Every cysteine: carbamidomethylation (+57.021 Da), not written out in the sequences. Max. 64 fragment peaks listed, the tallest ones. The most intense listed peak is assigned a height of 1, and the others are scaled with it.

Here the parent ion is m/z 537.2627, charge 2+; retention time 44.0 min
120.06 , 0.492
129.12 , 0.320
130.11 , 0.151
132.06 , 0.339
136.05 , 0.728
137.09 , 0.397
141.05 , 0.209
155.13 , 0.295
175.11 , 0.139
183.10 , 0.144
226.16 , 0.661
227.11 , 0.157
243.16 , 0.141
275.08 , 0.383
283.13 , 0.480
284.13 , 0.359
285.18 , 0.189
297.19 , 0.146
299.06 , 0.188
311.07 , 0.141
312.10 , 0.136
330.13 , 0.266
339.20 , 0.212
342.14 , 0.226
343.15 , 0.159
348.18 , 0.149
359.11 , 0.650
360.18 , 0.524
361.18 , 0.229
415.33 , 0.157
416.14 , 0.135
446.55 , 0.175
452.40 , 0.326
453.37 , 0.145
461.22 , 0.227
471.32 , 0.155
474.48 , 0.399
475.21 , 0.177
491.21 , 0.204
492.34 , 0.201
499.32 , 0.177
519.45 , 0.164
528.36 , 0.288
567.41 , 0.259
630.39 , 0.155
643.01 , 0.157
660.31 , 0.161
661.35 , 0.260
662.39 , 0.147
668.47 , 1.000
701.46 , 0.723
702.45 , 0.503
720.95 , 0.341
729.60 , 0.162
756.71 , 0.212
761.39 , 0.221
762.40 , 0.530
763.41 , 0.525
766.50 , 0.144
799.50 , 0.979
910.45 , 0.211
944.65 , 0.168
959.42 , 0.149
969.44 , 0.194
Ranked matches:
#1 NCMTDLLAK(+8) [0.99]
Calculated mass: 1072.5137 Da
Share of listed intensity explained: 24%
Bonds covered: 8 of 8
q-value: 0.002
Source protein: Receptor expression-enhancing protein 5 (REEP5, Q00765)
Neutral mass: 1072.511 Da
Residues the ladder does not order: none
Ions assigned: 155.13 (y1); 226.16 (y2); 275.08 (b2); 339.20 (y3); 452.40 (y4); 528.36 (precursor-H2O 2+); 567.41 (y5); 668.47 (y6); 799.50 (y7); 959.42 (y8)

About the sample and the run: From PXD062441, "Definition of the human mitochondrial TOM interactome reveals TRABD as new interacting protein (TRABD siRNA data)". The sample under study is from Homo sapiens. Recorded for this sample: strain: HEK293 Flp-In T-REx; material: whole cell lysate; medium: SILAC DMEM high glucose with 10% dialyzed FBS; time: 72 h after siRNA transfection; silac mix: TRABD siRNA versus non-targeting siRNA. The digesting enzyme was trypsin. The spectra come from Orbitrap Ascend, and fragmentation was by HCD. The fragment scans are low resolution (about ±0.5 m/z).